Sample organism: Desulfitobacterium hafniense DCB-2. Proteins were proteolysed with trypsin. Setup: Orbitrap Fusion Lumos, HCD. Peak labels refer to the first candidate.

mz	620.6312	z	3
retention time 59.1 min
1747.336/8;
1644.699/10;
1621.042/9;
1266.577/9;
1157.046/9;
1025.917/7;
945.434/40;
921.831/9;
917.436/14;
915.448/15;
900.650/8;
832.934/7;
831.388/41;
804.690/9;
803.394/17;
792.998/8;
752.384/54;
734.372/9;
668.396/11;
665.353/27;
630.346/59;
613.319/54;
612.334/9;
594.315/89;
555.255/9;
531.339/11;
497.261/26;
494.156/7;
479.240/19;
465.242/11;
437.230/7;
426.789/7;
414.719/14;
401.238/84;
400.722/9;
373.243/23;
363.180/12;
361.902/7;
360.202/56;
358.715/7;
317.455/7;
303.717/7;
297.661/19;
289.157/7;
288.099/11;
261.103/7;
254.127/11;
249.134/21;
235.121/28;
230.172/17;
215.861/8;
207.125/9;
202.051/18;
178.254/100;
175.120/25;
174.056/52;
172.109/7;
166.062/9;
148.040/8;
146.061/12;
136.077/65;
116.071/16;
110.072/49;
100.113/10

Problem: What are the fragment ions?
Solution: 110.07 is immonium H, 136.08 is immonium Y, 175.12 is y1, 207.13 is int. PH-CO, 230.17 is cleaved tag, 235.12 is int. PH, 249.13 is y5^2, 297.66 is y6^2, 360.20 is y4, 363.18 is int. APHG, 373.24 is a2, 401.24 is b2, 497.26 is y5, 594.32 is y6, 613.32 is b4, 665.35 is y7, 734.37 is y8-H2O, 752.38 is y8, 803.39 is a5, 831.39 is b5, 915.45 is y9, 917.44 is a6, 945.43 is b6, 1266.58 is b9

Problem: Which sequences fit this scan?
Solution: (tmt)-GNPDW(diox)NYSAPHGAGR - fairly confident

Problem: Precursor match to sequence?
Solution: The theoretical value, m/z 620.6256, yields a relative error of +9.0 ppm.

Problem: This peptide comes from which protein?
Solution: 3'-phosphate/5'-hydroxy nucleic acid ligase (Dhaf_2546, B8FV64), residues 316 to 330.

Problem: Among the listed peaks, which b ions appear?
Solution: b2, b4, b5, b6 and b9.